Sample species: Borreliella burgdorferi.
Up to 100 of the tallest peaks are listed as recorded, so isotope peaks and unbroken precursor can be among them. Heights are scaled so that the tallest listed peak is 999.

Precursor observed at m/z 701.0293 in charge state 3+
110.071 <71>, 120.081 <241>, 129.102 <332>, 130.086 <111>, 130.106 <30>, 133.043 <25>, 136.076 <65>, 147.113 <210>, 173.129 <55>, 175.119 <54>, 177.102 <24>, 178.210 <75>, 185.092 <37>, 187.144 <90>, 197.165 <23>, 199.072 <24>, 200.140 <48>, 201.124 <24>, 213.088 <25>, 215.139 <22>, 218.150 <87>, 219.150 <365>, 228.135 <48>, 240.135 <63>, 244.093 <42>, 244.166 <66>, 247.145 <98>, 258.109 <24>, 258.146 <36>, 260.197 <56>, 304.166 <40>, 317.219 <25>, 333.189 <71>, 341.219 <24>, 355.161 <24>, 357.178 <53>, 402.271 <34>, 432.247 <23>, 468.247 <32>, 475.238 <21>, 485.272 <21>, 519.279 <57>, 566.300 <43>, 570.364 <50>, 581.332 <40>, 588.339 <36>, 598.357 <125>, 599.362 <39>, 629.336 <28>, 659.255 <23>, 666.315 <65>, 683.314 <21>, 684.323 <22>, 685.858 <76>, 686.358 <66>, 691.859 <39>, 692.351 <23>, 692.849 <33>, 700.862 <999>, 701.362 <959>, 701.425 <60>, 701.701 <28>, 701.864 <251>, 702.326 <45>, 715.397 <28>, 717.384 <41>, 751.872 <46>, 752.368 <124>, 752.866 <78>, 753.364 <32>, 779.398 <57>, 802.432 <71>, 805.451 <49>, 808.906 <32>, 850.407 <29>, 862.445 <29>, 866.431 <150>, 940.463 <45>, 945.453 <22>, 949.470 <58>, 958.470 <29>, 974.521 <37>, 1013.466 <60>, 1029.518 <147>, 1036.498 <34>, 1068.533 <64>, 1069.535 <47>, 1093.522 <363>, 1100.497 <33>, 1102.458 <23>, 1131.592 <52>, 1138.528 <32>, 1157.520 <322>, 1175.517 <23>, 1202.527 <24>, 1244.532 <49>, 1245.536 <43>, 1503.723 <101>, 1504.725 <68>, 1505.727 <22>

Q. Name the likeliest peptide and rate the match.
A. DAGVVKKFVGSM(+15.99)SLM(+15.99)SDVAK
Probability correct: 99%
Alternatives: none close

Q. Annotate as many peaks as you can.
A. y1 at 147.11, y2 at 218.15, y3 at 317.22, y4 at 432.25, y5 at 519.28, y6 at 666.32, y7 at 779.40, y8 at 866.43, y9 at 1013.47, y10 at 1100.50, y11 at 1157.52, b3 at 244.09, y1-H2O at 129.10, y1-NH3 at 130.09, y2-H2O at 200.14, y2-NH3 at 201.12, y7-CH4SO at 715.40, y8-CH4SO at 802.43, y9-CH4SO at 949.47, y10-CH4SO at 1036.50, y11-CH4SO at 1093.52, int. AGV at 228.14, int. FVG at 304.17, imm. F at 120.08, y1-H2O iso1 at 130.11